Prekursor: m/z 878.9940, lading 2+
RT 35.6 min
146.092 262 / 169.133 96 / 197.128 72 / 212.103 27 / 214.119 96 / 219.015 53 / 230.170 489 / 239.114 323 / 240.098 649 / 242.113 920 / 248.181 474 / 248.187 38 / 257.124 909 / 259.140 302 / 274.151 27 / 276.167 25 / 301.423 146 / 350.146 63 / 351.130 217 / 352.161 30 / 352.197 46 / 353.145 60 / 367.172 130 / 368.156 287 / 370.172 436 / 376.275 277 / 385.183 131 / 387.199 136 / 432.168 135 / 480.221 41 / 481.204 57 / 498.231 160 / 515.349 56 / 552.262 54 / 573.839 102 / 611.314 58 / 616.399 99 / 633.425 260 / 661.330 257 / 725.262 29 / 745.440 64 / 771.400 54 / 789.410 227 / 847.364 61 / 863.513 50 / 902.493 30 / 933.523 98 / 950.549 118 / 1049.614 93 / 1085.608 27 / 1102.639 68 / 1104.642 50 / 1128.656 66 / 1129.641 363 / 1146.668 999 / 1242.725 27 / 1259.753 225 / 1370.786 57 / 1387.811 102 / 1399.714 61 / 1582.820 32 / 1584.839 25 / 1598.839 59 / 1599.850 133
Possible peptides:
1. (+42.01)-AQQQLPVSTETRK(+229.16) (99%)
Modifications: acetylation on the N-terminus and a TMT 6/10/11-plex tag on K13 | Theoretical neutral mass: 1755.9682 Da | Protein's organism: Mus musculus
Peak labels:
ion	m/z
internal-PV-CO	169.133
internal-PV	197.128
a2	214.119
whole tag	230.170
b2	242.113
internal-QQ	257.124
b3-H2O	352.161
b3-NH3	353.145
b3	370.172
y1	376.275
internal-QQQ	385.183
internal-ETR	387.199
b4-H2O	480.221
b4-NH3	481.204
b4	498.231
y2-NH3	515.349
y8++	573.839
b5	611.314
y3-NH3	616.399
y3	633.425
y4-NH3	745.440
y5	863.513
y6-NH3	933.523
y6	950.549
y7	1049.614
y8-H2O	1128.656
y8-NH3	1129.641
y8	1146.668
y9-NH3	1242.725
y9	1259.753
y10-NH3	1370.786
y10	1387.811

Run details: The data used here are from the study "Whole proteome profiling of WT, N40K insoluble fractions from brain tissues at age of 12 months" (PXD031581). organism=Mus musculus. The sample: run type: fraction series; material: hippocampus; time: 12 months of age; extract: RIPA-insoluble fraction (8 M urea, 2% SDS); tmt mix: wild type and N40K transgenic; fraction: 28. For digestion, trypsin was used. Acquisition details: instrument Q Exactive HF, fragmentation HCD.